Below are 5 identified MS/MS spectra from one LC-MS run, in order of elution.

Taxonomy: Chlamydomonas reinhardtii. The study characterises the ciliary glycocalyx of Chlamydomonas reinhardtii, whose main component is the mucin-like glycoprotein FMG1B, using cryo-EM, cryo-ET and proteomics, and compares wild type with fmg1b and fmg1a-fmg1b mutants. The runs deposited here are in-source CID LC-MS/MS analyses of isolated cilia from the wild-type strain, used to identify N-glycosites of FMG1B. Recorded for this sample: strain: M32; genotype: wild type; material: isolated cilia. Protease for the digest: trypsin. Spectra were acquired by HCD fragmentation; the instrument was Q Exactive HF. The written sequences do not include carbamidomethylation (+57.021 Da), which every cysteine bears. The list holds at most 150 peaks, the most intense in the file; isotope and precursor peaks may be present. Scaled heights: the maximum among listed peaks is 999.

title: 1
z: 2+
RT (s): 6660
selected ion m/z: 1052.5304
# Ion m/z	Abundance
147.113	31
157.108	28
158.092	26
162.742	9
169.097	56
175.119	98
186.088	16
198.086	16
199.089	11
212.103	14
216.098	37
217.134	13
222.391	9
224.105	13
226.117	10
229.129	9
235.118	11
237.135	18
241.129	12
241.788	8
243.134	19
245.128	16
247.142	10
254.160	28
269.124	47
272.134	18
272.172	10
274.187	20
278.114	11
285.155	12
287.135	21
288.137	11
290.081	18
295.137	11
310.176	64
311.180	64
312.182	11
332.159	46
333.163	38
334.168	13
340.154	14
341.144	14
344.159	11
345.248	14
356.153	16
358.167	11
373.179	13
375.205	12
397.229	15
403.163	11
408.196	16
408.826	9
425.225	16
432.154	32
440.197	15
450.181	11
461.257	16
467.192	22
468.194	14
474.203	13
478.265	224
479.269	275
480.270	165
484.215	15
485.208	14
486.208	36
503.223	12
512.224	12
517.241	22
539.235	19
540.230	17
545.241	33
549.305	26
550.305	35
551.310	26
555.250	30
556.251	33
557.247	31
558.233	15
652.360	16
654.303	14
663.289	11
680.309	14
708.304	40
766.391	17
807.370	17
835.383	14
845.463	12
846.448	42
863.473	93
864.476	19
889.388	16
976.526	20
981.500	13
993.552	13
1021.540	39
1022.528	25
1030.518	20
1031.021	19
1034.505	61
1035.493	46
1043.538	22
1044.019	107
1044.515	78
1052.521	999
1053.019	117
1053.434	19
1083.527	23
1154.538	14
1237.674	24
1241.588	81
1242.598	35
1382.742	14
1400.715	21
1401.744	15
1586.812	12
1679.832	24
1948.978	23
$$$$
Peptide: RPGNPLLDSAPFYGQTTNR
Probability: 90%
Explained intensity: 22%
Species: Chlamydomonas reinhardtii
Peak assignments: 175.119 = y1; 1083.527 = y9; 1241.588 = y11; 1679.832 = y15; 254.160 = b2; 311.180 = b3; 425.225 = b4; 863.473 = b8; 1021.540 = b10; 157.108 = y1-H2O; 158.092 = y1-NH3; 272.134 = y2-NH3; 373.179 = y3-NH3; 237.135 = b2-NH3; 408.196 = b4-NH3; 845.463 = b8-H2O; 846.448 = b8-NH3; 397.229 = a4; 993.552 = a10; 1044.019 = prec-NH3^2; 269.124 = int(PGN); 287.135 = int(GQT); 312.182 = b3 iso1; 864.476 = b8 iso1; 1044.515 = prec-NH3^2 iso1; 1242.598 = y11 iso1

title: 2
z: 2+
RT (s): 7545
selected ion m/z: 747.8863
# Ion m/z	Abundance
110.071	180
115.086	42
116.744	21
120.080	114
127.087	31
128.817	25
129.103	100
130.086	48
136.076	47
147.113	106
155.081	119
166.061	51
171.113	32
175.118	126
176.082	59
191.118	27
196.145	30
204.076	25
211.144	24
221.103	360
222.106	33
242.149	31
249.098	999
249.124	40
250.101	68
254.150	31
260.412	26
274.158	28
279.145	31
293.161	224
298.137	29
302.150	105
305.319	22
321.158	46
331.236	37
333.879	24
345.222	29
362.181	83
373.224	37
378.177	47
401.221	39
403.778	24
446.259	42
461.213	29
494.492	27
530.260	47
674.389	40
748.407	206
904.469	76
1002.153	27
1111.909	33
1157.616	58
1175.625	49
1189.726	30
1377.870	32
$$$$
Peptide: (pyro)-QHLPGFVESADALK
Probability: 90%
Explained intensity: 59%
Species: Chlamydomonas reinhardtii
Peak assignments: 147.113 = y1; 331.236 = y3; 446.259 = y4; 249.098 = b2; 362.181 = b3; 129.103 = y1-H2O; 130.086 = y1-NH3; 221.103 = a2; 127.087 = int(PG-CO); 155.081 = int(PG); 211.144 = int(LP); 302.150 = int(PGF); 401.221 = int(PGFV); 530.260 = int(PGFVE); 110.071 = H immonium; 120.080 = F immonium; 222.106 = a2 iso1; 250.101 = b2 iso1

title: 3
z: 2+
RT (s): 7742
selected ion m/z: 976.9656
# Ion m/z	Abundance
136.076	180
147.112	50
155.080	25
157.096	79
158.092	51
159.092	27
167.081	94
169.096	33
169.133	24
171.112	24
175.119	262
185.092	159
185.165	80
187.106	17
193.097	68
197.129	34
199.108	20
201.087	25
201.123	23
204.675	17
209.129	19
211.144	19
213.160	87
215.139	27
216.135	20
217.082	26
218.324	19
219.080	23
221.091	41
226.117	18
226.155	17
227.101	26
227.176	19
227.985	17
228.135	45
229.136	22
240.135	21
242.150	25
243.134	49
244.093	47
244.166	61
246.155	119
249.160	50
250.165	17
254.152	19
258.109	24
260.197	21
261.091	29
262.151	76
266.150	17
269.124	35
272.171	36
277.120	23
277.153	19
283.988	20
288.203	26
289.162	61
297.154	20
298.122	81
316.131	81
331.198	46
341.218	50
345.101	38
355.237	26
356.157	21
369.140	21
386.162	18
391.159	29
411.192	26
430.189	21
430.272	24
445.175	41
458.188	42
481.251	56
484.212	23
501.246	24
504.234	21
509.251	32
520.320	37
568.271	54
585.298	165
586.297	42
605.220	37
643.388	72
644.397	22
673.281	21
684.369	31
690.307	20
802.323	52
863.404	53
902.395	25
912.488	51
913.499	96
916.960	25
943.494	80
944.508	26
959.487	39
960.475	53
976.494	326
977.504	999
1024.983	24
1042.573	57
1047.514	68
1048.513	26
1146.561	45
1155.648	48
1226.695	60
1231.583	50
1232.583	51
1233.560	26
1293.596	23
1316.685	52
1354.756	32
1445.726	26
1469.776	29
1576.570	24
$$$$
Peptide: GYTDAEGLVSFEVPPESR
Probability: 99%
Explained intensity: 19%
Species: Chlamydomonas reinhardtii
Peak assignments: 175.119 = y1; 262.151 = y2; 585.298 = y5; 684.369 = y6; 960.475 = y8; 1047.514 = y9; 1316.685 = y12; 1445.726 = y13; 221.091 = b2; 158.092 = y1-NH3; 568.271 = y5-NH3; 193.097 = a2; 258.109 = int(AEG); 136.076 = Y immonium; 586.297 = y5 iso1; 1048.513 = y9 iso1

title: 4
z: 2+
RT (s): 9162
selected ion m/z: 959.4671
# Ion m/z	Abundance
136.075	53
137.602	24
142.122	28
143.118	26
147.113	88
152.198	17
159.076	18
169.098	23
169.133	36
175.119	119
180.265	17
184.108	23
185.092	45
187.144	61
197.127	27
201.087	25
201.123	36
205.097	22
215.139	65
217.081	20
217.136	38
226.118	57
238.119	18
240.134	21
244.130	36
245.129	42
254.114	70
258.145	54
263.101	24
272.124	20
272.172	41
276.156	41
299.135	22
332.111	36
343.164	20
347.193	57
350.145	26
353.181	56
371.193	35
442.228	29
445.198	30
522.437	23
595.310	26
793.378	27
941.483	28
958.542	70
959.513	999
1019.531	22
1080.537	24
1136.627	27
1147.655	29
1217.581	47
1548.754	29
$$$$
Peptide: ITDDFDKLLM(ox)DTFAEK
Probability: 90%
Explained intensity: 18%
Peak assignments: 147.113 = y1; 276.156 = y2; 347.193 = y3; 595.310 = y5; 215.139 = b2; 445.198 = b4; 258.145 = y2-H2O; 793.378 = y7-CH4SO; 197.127 = b2-H2O; 187.144 = a2; 332.111 = int(TDD)

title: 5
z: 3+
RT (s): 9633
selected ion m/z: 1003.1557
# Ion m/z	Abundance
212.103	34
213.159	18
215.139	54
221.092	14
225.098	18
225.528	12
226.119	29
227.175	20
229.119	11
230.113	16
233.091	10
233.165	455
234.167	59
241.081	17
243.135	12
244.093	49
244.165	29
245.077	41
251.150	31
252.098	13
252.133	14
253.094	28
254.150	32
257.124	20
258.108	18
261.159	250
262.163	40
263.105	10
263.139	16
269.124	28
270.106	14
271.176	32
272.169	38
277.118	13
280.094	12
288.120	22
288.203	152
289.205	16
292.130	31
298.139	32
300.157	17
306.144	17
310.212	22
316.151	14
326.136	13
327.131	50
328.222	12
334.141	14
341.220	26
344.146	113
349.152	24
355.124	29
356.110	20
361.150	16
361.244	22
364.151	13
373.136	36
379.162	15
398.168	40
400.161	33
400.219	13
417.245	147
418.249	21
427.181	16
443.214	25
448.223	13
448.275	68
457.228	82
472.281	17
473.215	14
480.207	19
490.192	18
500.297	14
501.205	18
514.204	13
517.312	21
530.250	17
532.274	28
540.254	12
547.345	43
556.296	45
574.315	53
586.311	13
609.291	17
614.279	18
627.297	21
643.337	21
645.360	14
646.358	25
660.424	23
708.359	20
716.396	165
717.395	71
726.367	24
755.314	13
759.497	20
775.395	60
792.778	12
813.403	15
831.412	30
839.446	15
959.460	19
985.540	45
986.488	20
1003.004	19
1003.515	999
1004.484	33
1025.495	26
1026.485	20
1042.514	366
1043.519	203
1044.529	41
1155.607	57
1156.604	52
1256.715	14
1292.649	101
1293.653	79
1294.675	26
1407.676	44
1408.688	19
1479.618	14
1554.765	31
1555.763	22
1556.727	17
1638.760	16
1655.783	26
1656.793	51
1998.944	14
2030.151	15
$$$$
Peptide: FLLTGEGYQEDVTFDHLPNDALDELR
Probability: 99%
Explained intensity: 59%
Species: Chlamydomonas reinhardtii
Peak assignments: 288.203 = y2; 417.245 = y3; 532.274 = y4; 645.360 = y5; 716.396 = y6; 831.412 = y7; 1042.514 = y9; 1155.607 = y10; 1292.649 = y11; 1407.676 = y12; 1554.765 = y13; 1655.783 = y14; 1998.944 = y17; 261.159 = b2; 271.176 = y2-NH3; 400.219 = y3-NH3; 813.403 = y7-H2O; 1025.495 = y9-NH3; 1638.760 = y14-NH3; 643.337 = b6-H2O; 233.165 = a2; 212.103 = int(PN); 215.139 = int(LT); 221.092 = int(GY); 225.098 = int(DH-CO); 227.175 = int(LL); 229.119 = int(LD); 230.113 = int(QE-CO); 243.135 = int(EL); 244.093 = int(GEG); 245.077 = int(ED); 251.150 = int(HL); 253.094 = int(DH); 258.108 = int(QE); 263.105 = int(FD); 270.106 = int(TGE-H2O); 288.120 = int(TGE); 292.130 = int(YQ); 298.139 = int(DVT-H2O); 300.157 = int(DAL); 310.212 = int(LLT-H2O); 316.151 = int(DVT); 326.136 = int(EDV-H2O); 327.131 = int(PND); 328.222 = int(LLT); 344.146 = int(EDV); 349.152 = int(GYQ); 355.124 = int(QED-H2O); 364.151 = int(TFD); 373.136 = int(QED); 398.168 = int(PNDA); 400.161 = int(FDH); 501.205 = int(TFDH); 234.167 = a2 iso1; 262.163 = b2 iso1; 289.205 = y2 iso1; 418.249 = y3 iso1; 717.395 = y6 iso1; 1043.519 = y9 iso1; 1044.529 = y9 iso2; 1156.604 = y10 iso1; 1293.653 = y11 iso1; 1408.688 = y12 iso1; 1555.763 = y13 iso1; 1656.793 = y14 iso1